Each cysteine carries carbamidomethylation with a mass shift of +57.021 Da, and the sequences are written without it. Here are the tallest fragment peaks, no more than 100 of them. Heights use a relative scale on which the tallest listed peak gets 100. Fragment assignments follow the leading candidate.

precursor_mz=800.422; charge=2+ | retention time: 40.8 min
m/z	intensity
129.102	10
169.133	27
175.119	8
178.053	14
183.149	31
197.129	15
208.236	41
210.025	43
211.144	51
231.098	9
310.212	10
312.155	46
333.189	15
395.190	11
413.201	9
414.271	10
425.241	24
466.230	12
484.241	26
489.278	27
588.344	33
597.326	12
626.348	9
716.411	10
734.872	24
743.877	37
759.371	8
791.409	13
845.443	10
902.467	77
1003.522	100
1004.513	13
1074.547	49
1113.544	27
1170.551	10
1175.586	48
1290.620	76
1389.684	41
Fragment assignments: y10 at 1003.522 | y9 at 902.467 | y13 at 1290.620 | b2 at 211.144 | y11 at 1074.547 | y12 at 1175.586 | int PVD at 312.155 | y14 at 1389.684 | y15++ at 743.877 | y6 at 588.344 | a2 at 183.149 | y5 at 489.278 | int PV-CO at 169.133 | int PVDTA at 484.241 | b4 at 425.241 | y15-H2O++ at 734.872 | int PV at 197.129 | y3 at 333.189 | p-H2O++ at 791.409 | b6 at 597.326 | y7 at 716.411 | y8 at 845.443 | b3 at 310.212 | int PVDT at 413.201 | y1 at 175.119
Ranking:
* LPVDTATGEQVGVTGR, probability 99%
Formula: C67H114N20O25 | Calculated mass: 1598.8264 Da | Backbone bonds with an ion: 13 of 15 | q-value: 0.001 | Organism: Amycolatopsis mediterranei | Termini: one end was not made by the enzyme | Stretches of unproven order: G12-V13, T14-G15

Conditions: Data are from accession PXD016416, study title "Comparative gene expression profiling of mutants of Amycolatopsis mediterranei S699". The biological source of the sample is Amycolatopsis mediterranei S699. Recorded for this sample: material: cells. Proteins were proteolysed with trypsin. Instrument | Q Exactive.